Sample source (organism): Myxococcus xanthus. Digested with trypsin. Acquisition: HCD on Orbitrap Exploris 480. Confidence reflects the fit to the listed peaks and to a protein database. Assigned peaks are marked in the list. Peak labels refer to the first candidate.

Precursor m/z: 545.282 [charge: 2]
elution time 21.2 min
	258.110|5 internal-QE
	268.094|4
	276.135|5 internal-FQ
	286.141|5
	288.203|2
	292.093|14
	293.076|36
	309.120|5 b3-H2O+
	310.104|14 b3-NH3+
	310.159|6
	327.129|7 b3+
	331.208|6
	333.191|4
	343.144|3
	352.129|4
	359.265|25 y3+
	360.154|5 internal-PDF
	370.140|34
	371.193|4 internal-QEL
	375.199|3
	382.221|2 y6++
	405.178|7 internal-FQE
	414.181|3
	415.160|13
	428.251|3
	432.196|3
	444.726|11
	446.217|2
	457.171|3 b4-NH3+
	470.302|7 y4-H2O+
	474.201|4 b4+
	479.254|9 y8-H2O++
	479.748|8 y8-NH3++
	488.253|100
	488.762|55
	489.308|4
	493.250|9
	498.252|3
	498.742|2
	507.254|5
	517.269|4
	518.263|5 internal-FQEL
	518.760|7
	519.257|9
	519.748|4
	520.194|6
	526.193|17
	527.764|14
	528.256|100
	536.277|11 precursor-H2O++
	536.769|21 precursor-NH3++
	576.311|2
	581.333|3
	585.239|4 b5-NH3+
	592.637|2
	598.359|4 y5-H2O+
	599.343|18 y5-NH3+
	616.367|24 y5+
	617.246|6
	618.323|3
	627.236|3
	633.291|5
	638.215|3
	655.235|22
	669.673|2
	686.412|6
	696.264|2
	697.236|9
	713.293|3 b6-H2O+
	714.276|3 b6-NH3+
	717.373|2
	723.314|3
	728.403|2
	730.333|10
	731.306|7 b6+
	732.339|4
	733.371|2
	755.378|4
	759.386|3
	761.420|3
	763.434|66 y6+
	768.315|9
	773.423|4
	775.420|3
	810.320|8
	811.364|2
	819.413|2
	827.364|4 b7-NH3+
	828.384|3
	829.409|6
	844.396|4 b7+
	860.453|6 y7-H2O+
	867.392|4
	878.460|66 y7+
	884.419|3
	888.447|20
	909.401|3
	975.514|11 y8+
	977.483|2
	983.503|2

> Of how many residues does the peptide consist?
A total of 9 residues.

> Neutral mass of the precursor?
The expression (m/z − 1.00728) × 2 evaluates to 1088.549 Da.

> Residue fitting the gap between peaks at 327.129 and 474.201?
The observed gap, 147.072, agrees with the residue mass of phenylalanine (F), 147.068.

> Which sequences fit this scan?
NPDFQELVK (near certain)

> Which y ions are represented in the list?
y3, y5, y6, y7 and y8.

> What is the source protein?
Elongation factor Ts (tsf, Q1D1I0), residues 87 to 95.

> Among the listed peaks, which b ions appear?
b3, b4, b6 and b7.